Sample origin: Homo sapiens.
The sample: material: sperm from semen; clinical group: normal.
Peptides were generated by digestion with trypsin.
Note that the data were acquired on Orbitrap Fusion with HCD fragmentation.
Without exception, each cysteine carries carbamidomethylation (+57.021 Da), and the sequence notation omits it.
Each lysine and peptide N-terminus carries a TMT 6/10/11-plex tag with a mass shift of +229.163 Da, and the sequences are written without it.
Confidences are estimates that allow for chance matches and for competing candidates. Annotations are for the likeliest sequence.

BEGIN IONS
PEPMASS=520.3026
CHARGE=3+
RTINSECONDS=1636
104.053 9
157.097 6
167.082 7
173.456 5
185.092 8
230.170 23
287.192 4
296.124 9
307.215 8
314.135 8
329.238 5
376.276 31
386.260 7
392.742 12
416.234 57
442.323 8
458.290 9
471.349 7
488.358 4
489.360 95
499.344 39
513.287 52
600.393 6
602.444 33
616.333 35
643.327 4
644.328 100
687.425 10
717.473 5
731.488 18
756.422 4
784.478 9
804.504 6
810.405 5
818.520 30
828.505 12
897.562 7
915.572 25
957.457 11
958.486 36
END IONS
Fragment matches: y2 +KL (489.360) | y3 +L (602.444) | y4 +E (731.488) | y5 +S (818.520) | y6 +P (915.572) | y6²⁺ (458.290) | b1 +G (287.192) | b2 +E (416.234) | b3 +P (513.287) | b4 +M (644.328) | b7 +PSE (957.457) | y2-H2O (471.349) | y6-H2O (897.562) | b6-H2O (810.405) | a4 (616.333) | internal PS-CO (157.097) | internal PS-H2O (167.082) | internal PS (185.092) | internal PSE-H2O (296.124) | internal PSE (314.135) | internal ELK (600.393) | internal SELK (687.425) | internal PSELK (784.478) | M immonium (104.053) | tag ion (230.170)
Rank 1: GEPMPSELKL (near certain, 99%)
Theoretical neutral mass: 1557.8842 Da
Mass error: +1.1 ppm
Intensity explained: 76%
Backbone bonds with an ion: 8 of 9
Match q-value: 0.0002
Species: Homo sapiens
Observed mass: 1557.886 Da
Order taken from the database: K9-L10